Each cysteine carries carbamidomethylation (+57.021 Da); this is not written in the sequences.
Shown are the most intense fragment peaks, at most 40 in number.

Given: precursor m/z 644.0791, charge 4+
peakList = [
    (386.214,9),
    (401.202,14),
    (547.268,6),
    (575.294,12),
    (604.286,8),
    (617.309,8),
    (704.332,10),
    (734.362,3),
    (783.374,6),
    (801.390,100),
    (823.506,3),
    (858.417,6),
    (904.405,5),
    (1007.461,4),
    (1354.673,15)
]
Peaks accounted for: 401.202 y(7)²⁺, 575.294 y(5), 704.332 y(6), 783.374 y(7)-H2O, 801.390 y(7), 1354.673 y(12)
Hits:
#1 IIVACSSAGTMKPTQNLPEGQQSR [60%]
#2 another sequence or form [40%]

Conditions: Sample organism: Arabidopsis thaliana. Proteins were cut into peptides with trypsin. Instrument for these spectra: Q Exactive.